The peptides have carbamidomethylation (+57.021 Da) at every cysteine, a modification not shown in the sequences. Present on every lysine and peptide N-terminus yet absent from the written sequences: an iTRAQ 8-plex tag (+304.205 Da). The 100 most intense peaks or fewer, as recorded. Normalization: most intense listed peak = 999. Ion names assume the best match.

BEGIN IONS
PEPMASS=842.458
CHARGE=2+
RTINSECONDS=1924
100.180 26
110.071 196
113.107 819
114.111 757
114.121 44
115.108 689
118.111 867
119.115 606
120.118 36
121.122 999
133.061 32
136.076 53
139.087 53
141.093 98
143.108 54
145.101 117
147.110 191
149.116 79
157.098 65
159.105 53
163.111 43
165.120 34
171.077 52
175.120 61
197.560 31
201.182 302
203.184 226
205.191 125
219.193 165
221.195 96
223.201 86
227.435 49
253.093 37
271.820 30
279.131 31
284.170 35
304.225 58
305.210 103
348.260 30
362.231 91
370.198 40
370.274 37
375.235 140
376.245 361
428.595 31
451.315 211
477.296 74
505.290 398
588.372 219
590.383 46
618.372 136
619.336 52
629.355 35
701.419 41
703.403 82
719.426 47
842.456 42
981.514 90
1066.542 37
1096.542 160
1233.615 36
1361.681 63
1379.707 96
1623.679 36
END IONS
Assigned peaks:
| m/z | ion |
|---|---|
| 451.315 | y1 +K |
| 588.372 | y2 +H |
| 703.403 | y3 +D |
| 1066.542 | y6 +TFD |
| 376.245 | b1 +A |
| 505.290 | b2 +E |
| 618.372 | b3 +I |
| 719.426 | b4 +T |
| 981.514 | b6 +FD |
| 1096.542 | b7 +D |
| 477.296 | a2 |
| 590.383 | a3 |
| 842.456 | precursor++ |
| 253.093 | int(DH) |
| 110.071 | H immonium |
| 305.210 | intact tag |
| 113.107 | reporter ion |
| 114.111 | reporter ion |
| 114.121 | reporter ion |
| 115.108 | reporter ion |
| 118.111 | reporter ion |
| 119.115 | reporter ion |
| 120.118 | reporter ion |
| 121.122 | reporter ion |
Sequence: AEITFDDHK
Reliability: 0.99
Modifications: only the fixed ones
Calculated monoisotopic mass: 1682.9089 Da
Share of listed intensity explained: 70%
Observed mass: 1682.901 Da

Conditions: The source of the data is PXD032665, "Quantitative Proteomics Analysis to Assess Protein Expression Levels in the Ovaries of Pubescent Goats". The sample derives from Capra hircus. Sample conditions: strain: Anhui white goat; material: ovary; itraq mix: prepubertal and pubertal ovaries. Enzymatic digestion was performed using trypsin. The peptides were measured on Q Exactive HF.